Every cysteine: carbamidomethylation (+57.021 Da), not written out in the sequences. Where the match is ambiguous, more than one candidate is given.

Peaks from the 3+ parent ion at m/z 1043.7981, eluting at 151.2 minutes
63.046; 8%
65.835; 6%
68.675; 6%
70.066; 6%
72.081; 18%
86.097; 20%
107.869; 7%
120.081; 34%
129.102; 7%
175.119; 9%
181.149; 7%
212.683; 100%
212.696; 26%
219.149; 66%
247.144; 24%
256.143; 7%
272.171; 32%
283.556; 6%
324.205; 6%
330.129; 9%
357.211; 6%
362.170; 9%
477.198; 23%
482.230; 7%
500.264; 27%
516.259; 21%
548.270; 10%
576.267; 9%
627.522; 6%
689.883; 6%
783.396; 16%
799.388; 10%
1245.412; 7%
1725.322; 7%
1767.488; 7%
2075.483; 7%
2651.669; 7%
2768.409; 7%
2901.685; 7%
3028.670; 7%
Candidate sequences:
1) FVDDVLM(ox)NGEGMKDIVECDYPWPMPR (0.45)
2) FVDDVLMNGEGM(ox)KDIVECDYPWPMPR (0.35)
Positional isomers that this scan does not fully resolve.
Organism: Cryptococcus neoformans
Ions assigned for the leading candidate:
ion	m/z
a2	219.149
imm F	120.081
y2	272.171
y4	500.264
b2	247.144
b4	477.198
imm L/I	86.097
imm V	72.081
y6	783.396
a5	548.270
b5	576.267
b3	362.170
internal VDD	330.129
y1	175.119
internal KDI	357.211
imm P	70.066

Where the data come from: The specimen is from Cryptococcus neoformans VNI. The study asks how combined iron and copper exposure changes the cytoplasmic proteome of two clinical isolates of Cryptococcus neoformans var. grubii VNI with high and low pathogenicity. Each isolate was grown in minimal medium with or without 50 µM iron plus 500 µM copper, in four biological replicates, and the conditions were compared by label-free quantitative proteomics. Sample conditions: strain: clinical isolate 2807 (VNI); material: cytoplasmic protein extract of yeast cells; medium: minimal medium. The protease used was trypsin. MS used: Q Exactive HF.